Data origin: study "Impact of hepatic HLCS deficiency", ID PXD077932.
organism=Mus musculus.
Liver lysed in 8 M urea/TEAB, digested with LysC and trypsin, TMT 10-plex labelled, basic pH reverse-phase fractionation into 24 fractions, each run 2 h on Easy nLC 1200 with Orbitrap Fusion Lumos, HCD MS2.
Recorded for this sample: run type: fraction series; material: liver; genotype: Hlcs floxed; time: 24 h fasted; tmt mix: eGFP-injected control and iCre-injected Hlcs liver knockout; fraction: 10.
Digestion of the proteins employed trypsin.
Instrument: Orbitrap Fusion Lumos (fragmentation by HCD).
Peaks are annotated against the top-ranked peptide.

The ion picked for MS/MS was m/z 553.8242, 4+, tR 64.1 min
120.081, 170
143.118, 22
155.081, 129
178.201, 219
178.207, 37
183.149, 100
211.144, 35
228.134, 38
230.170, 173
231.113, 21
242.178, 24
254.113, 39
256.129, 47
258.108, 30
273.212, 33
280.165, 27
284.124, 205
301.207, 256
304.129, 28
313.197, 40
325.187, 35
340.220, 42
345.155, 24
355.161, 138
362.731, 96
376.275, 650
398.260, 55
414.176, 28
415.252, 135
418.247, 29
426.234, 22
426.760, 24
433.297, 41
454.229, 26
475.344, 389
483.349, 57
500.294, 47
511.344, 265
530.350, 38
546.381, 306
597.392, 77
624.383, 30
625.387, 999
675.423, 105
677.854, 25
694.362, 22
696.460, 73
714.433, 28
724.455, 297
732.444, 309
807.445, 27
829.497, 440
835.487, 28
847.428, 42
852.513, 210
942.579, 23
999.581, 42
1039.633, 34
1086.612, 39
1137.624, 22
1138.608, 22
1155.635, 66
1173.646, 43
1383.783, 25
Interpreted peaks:
  376.275 y1
  475.344 y2
  546.381 y3
  675.423 y4
  732.444 y5
  829.497 y6
  415.252 y6++
  942.579 y7
  1039.633 y8
  301.207 b1
  398.260 b2
  511.344 b3
  625.387 b4
  724.455 b5
  852.513 b6
  999.581 b7
  1086.612 b8
  1173.646 b9
  1383.783 b11
  714.433 y5-H2O
  835.487 b6-NH3
  1155.635 b9-H2O
  273.212 a1
  483.349 a3
  597.392 a4
  696.460 a5
  155.081 internal PG
  183.149 internal PL-CO
  211.144 internal PL
  228.134 internal LN
  258.108 internal GEA
  284.124 internal PGE
  325.187 internal PLN
  355.161 internal PGEA
  454.229 internal PGEAV
  120.081 immonium F
  230.170 intact tag
Potential peptides:
1. (+229.16)-APLNVQFSSPLPGEAVK(+229.16), near certain, 99%
Chemical formula: C96[13C]8H168N22[15N]2O28
Share of listed intensity explained: 85%
Protein's organism: Mus musculus
Precursor neutral mass: 2211.268 Da